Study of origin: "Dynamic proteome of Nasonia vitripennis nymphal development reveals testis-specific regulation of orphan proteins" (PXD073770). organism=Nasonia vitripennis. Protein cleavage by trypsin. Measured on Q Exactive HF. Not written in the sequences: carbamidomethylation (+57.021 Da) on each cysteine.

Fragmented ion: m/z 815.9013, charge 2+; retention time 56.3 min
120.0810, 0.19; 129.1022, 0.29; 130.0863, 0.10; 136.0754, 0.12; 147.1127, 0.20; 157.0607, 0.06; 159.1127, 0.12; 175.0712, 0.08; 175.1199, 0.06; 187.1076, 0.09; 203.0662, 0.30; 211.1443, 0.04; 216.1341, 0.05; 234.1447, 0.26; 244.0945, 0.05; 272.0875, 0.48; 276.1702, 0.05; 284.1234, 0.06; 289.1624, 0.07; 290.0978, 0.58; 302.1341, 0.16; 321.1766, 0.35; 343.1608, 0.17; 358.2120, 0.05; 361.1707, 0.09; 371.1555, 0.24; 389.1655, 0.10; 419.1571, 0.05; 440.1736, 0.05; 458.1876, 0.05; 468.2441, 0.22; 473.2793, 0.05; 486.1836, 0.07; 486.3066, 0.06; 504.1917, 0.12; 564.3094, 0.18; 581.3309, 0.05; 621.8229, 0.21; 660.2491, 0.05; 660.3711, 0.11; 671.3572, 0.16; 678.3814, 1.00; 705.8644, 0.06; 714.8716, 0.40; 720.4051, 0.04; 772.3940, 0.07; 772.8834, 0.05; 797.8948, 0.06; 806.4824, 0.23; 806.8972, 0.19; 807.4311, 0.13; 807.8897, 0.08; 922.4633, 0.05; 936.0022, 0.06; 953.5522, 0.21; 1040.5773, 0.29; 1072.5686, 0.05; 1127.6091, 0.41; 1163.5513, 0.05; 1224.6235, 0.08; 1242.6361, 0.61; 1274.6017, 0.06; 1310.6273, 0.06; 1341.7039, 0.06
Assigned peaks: [(147.1127, "y1 +K"), (234.1447, "y2 +S"), (321.1766, "y3 +S"), (468.2441, "y4 +F"), (581.3309, "y5 +L"), (678.3814, "y6 +P"), (806.4824, "y7 +K"), (953.5522, "y8 +F"), (1040.5773, "y9 +S"), (1127.6091, "y10 +S"), (564.3094, "y10^2"), (1242.6361, "y11 +D"), (621.8229, "y11^2"), (1341.7039, "y12 +V"), (671.3572, "y12^2"), (714.8716, "y13^2 +S"), (203.0662, "b2 +SD"), (290.0978, "b3 +S"), (389.1655, "b4 +V"), (504.1917, "b5 +D"), (1163.5513, "b11"), (1310.6273, "b12 +F"), (129.1022, "y1-H2O"), (130.0863, "y1-NH3"), (216.1341, "y2-H2O"), (660.3711, "y6-H2O"), (1224.6235, "y11-H2O"), (705.8644, "y13-H2O^2"), (272.0875, "b3-H2O"), (371.1555, "b4-H2O"), (486.1836, "b5-H2O"), (660.2491, "b7-H2O"), (175.0712, "a2"), (361.1707, "a4"), (806.8972, "parent-H2O^2"), (159.1127, "internal SV-CO"), (187.1076, "internal SV"), (211.1443, "internal PL"), (276.1702, "internal FK"), (284.1234, "internal DSV-H2O"), (302.1341, "internal DSV"), (358.2120, "internal PLF"), (486.3066, "internal FKPL"), (120.0810, "imm. F")]
Proposed sequence: SDSVDSSFKPLFSSK
Est. probability: 0.99
Other contenders: -
Elemental formula: C72H111N17O26; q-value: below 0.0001; Species: Nasonia vitripennis; Neutral mass: 1629.788 Da; Order not shown by the fragments: S1-D2